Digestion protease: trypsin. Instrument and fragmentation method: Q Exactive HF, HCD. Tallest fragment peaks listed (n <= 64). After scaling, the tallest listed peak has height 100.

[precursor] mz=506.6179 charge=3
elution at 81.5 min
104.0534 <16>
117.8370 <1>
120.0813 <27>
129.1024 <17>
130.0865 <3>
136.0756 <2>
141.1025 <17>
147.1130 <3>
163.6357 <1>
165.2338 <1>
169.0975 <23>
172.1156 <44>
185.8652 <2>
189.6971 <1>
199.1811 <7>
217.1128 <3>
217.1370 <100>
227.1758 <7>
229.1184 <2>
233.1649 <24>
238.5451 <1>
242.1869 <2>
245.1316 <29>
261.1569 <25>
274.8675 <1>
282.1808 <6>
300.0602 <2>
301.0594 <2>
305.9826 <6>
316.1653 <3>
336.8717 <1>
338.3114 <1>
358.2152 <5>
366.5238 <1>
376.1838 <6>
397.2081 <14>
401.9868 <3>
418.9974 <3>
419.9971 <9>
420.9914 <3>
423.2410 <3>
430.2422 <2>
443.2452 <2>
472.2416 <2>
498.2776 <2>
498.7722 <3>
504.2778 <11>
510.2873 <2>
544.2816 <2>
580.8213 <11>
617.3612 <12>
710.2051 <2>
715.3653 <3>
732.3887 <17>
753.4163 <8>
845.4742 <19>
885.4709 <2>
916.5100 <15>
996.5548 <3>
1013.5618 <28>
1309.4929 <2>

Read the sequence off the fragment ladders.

For the precursor at m/z 506.6179 in charge state 3+, the neutral mass is 1516.832 Da.

With water plus a proton (19.018) as the starting point, the y ladder from the C-terminus reads:
y1 147.1130: +128.0952 = K
y2 261.1569: +114.0439 = N
y3 376.1838: +115.0269 = D
y4 504.2778: +128.0940 = K
y5 617.3612: +113.0834 = L/I
y6 732.3887: +115.0275 = D
y7 845.4742: +113.0855 = L/I
y8 916.5100: +71.0358 = A
y9 1013.5618: +97.0518 = P
From the last y ion up to MH+: 504.28 = a gap, left open

b series from the N-terminal end, starting value H+ (1.007):
b2 245.1316: +244.1243 = a mass that would fit F + P, or L/I + M
b3 358.2152: +113.0836 = L/I

Between the cleavages of b 358.2152 and y 1013.5618, by the precursor mass: 147.07 = F

So far the sequence reads [244.1243 Da]LFPALDLKDNK, with masses in place of the unread parts. Mass does not tell L from I, so L stands for either.

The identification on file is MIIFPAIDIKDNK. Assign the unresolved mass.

Gap 244.1243 -> MI (244.125)
Calculated mass 1516.832 Da; observed 1516.832 Da.

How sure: 99%
Peak labels: imm(M) 104.0534, imm(F) 120.0813, y1-18 129.1024, y1-17 130.0865, PA-28 internal 141.1025, y1 147.1130, PA internal 169.0975, II-28 internal 199.1811, a2 217.1370, II internal 227.1758, ID internal 229.1184, IK internal 242.1869, b2 245.1316, y2 261.1569, PAI internal 282.1808, FPA internal 316.1653, b3 358.2152, y3 376.1838, PAID internal 397.2081, y7(2+) 423.2410, DIKD internal 472.2416, y9-18(2+) 498.2776, y9-17(2+) 498.7722, y4 504.2778, y10(2+) 580.8213, y5 617.3612, y6-17 715.3653, y6 732.3887, y7 845.4742, y8 916.5100, b9-18 996.5548, y9 1013.5618